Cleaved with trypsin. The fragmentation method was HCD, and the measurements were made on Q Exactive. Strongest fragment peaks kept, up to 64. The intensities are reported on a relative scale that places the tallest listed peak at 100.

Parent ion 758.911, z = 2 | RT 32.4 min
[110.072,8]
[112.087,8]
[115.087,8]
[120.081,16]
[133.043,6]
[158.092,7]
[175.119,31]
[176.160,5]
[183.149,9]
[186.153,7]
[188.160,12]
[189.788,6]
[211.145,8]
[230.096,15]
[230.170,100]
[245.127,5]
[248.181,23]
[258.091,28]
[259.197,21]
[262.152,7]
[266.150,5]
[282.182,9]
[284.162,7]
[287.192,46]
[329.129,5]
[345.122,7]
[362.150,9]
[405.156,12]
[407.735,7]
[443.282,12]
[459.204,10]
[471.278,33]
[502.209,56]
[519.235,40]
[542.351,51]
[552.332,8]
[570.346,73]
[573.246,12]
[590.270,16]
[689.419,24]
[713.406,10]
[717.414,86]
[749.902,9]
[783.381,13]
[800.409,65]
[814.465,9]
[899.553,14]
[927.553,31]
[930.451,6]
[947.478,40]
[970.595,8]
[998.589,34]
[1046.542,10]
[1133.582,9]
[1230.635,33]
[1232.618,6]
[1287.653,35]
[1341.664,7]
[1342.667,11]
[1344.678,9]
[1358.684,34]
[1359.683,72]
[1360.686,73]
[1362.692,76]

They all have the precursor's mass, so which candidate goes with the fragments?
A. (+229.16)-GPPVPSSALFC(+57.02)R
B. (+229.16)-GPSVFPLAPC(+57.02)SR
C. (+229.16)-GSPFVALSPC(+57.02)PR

The answer is B. Ion matches (b and y): 4 for A, 16 for B and 7 for C.

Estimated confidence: confident, 99%
Peak assignments:
- y1, 175.119
- y2, 262.152
- y4, 519.235
- y5, 590.270
- y7, 800.409
- y8, 947.478
- y9, 1046.542
- y10, 1133.582
- y11, 1230.635
- b1, 287.192
- b3, 471.278
- b4, 570.346
- b5, 717.414
- b6, 814.465
- b7, 927.553
- b8, 998.589
- y1-NH3, 158.092
- y2-NH3, 245.127
- y3-NH3, 405.156
- y4-NH3, 502.209
- y5-NH3, 573.246
- y7-NH3, 783.381
- y8-NH3, 930.451
- b4-H2O, 552.332
- a1, 259.197
- a3, 443.282
- a4, 542.351
- a5, 689.419
- a7, 899.553
- a8, 970.595
- prec-H2O++, 749.902
- int. PL-CO, 183.149
- int. PL, 211.145
- int. PC(+57.02)-CO, 230.096
- int. PC(+57.02), 258.091
- int. PSV-H2O, 266.150
- int. PLA, 282.182
- int. PSV, 284.162
- int. APC(+57.02), 329.129
- int. PC(+57.02)S, 345.122
- imm R-NH3, 112.087
- imm F, 120.081
- imm C(cam), 133.043
- intact tag, 230.170